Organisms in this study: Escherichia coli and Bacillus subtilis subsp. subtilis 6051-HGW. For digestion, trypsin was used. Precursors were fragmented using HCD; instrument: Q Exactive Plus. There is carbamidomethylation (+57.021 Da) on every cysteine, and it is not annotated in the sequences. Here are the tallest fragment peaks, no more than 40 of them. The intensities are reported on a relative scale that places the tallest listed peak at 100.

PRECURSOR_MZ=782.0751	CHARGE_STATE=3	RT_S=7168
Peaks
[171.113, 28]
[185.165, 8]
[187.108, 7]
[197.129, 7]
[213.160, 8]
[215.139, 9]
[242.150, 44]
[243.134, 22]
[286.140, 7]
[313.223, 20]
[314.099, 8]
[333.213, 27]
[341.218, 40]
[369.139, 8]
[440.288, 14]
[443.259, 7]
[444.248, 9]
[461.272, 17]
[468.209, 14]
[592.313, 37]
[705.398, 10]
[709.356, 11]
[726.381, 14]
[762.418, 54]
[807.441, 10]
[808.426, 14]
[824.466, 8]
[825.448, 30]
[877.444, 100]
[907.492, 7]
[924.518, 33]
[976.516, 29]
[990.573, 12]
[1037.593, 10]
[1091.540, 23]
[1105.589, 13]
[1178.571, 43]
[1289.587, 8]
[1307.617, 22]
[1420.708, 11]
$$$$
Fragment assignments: [(333.213, "y(3) +SVK"), (461.272, "y(4) +Q"), (592.313, "y(5) +M"), (705.398, "y(6) +L"), (762.418, "y(7) +G"), (877.444, "y(8) +D"), (976.516, "y(9) +V"), (1091.540, "y(10) +D"), (1178.571, "y(11) +S"), (1307.617, "y(12) +E"), (1420.708, "y(13) +L"), (171.113, "b(2) +VA"), (242.150, "b(3) +A"), (341.218, "b(4) +V"), (440.288, "b(5) +V"), (726.381, "b(8) +NN(+0.98)G"), (825.448, "b(9) +V"), (924.518, "b(10) +V"), (1037.593, "b(11) +L"), (443.259, "y(4)-H2O"), (444.248, "y(4)-NH3"), (709.356, "b(8)-NH3"), (807.441, "b(9)-H2O"), (808.426, "b(9)-NH3"), (907.492, "b(10)-NH3"), (313.223, "a(4)"), (185.165, "int VL-CO"), (187.108, "int SV"), (213.160, "int VL"), (215.139, "int LE-CO"), (243.134, "int LE"), (286.140, "int DGL")]
Peptide call: VAAVVNN(+0.98)GVVLESDVDGLMQSVK
How sure: 0.70
Also possible: VAAVVN(+0.98)NGVVLESDVDGLMQSVK (0.25)
The fragments leave the site open.
Taxon: Escherichia coli